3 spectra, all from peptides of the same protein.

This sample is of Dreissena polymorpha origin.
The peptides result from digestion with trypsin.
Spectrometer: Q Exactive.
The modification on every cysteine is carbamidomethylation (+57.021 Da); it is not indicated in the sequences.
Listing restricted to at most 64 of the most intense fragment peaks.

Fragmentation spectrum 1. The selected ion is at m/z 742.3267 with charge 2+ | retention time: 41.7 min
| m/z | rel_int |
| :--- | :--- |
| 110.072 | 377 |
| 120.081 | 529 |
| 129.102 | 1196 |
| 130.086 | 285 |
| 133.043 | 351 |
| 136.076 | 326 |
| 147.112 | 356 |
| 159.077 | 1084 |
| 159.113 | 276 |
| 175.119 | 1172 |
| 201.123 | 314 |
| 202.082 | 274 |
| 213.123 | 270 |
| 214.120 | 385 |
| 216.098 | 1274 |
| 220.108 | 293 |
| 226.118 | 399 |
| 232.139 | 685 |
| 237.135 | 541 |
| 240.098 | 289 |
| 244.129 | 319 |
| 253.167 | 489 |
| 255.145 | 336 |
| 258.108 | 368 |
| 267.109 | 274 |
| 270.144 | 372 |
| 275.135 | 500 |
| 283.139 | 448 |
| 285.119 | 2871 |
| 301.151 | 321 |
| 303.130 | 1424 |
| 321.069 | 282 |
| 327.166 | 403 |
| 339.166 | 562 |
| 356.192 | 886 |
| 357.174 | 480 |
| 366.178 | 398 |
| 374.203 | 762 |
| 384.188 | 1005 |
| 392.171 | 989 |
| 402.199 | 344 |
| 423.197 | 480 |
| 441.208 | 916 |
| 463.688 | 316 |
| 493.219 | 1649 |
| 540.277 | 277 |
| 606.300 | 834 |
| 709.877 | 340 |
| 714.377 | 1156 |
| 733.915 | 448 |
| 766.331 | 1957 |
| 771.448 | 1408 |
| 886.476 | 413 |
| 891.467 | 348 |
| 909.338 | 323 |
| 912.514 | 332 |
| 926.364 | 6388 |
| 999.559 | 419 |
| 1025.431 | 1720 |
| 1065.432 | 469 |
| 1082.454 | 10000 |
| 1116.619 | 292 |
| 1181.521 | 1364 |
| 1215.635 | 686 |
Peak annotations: 133.043 -> imm. C(cam) | 159.077 -> b2 | 175.119 -> y1 | 202.082 -> internal GGS | 216.098 -> b3 | 226.118 -> internal GSV-H2O | 232.139 -> y2 | 244.129 -> internal GSV | 275.135 -> a4 | 285.119 -> b4-H2O | 301.151 -> internal GGSV | 303.130 -> b4 | 321.069 -> internal CC | 374.203 -> a5 | 384.188 -> b5-H2O | 392.171 -> y3 | 402.199 -> b5 | 441.208 -> b6-H2O | 463.688 -> y7++ | 493.219 -> y4 | 540.277 -> b7-H2O | 606.300 -> y5 | 766.331 -> y6 | 909.338 -> y7-NH3 | 926.364 -> y7 | 1025.431 -> y8 | 1065.432 -> y9-NH3 | 1082.454 -> y9 | 1181.521 -> y10
Possible identities:
1. TGGSVGVCCLTCGR: high

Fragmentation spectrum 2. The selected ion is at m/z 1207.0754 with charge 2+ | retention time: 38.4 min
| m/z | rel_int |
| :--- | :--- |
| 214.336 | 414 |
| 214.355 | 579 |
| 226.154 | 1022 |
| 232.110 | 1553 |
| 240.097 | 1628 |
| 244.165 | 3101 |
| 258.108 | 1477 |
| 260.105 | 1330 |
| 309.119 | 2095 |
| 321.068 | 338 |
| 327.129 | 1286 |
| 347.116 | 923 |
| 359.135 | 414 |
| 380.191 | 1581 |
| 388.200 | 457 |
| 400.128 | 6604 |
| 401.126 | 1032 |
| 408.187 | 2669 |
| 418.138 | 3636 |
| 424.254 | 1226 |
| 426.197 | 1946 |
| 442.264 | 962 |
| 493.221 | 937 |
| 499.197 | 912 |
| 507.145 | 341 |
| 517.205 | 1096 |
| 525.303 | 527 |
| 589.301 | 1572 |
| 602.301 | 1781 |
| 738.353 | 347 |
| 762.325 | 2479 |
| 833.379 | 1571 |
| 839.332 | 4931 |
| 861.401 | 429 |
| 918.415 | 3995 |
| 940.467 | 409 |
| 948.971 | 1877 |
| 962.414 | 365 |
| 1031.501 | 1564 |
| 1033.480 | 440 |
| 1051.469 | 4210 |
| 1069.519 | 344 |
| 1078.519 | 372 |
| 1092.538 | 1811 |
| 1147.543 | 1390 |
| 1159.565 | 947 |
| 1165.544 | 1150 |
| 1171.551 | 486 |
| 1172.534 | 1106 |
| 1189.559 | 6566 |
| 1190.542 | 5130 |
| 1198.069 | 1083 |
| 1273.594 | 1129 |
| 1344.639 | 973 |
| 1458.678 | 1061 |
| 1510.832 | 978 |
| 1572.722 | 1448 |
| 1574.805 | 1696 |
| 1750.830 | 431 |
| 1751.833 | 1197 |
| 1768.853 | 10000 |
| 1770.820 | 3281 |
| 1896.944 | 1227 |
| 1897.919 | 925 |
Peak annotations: 226.154 -> y2-H2O | 232.110 -> internal CV-CO | 240.097 -> b2-H2O | 244.165 -> y2 | 258.108 -> b2 | 260.105 -> internal CV | 321.068 -> internal CC | 359.135 -> internal CPT | 388.200 -> internal CVK | 400.128 -> b3-H2O | 418.138 -> b3 | 424.254 -> y4-H2O | 442.264 -> y4 | 499.197 -> b4-H2O | 517.205 -> b4 | 602.301 -> y5 | 762.325 -> y6 | 861.401 -> y7 | 918.415 -> y8 | 940.467 -> y17-NH3++ | 948.971 -> y17++ | 1031.501 -> y9 | 1069.519 -> b9 | 1078.519 -> y19++ | 1159.565 -> y10 | 1198.069 -> precursor-H2O++ | 1273.594 -> y11 | 1344.639 -> y12 | 1458.678 -> y13 | 1572.722 -> y14 | 1750.830 -> y16-H2O | 1751.833 -> y16-NH3 | 1768.853 -> y16 | 1896.944 -> y17
Possible identities:
1. EQCVKPVNNANQLGVCCPTPK: high

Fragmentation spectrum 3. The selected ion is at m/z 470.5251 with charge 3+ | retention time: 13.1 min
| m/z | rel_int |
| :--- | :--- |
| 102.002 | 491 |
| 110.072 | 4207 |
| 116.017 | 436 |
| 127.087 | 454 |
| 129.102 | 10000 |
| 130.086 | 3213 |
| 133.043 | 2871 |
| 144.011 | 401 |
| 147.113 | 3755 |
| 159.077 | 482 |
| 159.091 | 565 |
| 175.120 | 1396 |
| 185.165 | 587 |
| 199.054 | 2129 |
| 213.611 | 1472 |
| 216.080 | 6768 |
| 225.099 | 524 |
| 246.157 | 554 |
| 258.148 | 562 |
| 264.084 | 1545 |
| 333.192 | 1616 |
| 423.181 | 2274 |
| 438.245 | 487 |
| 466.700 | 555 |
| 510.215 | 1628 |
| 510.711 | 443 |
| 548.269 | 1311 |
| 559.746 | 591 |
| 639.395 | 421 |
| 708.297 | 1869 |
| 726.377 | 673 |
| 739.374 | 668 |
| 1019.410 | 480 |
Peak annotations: 110.072 -> imm. H | 129.102 -> y1-H2O | 130.086 -> y1-NH3 | 133.043 -> a1 | 147.113 -> y1 | 159.077 -> internal GT | 225.099 -> internal SH | 258.148 -> y2-H2O | 264.084 -> a2 | 423.181 -> y7++ | 466.700 -> y8++ | 510.215 -> y9++ | 548.269 -> y5 | 559.746 -> y10++ | 708.297 -> y6 | 1019.410 -> y9
Possible identities:
1. CMVSSHCGTNEK: high

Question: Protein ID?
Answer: Uncharacterized protein (DPMN_108061, A0A9D4K816).

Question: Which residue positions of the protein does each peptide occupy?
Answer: CMVSSHCGTNEK (34-45), EQCVKPVNNANQLGVCCPTPK (133-153), TGGSVGVCCLTCGR (280-293).

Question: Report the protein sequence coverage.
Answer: 47 out of 334 residues (14%).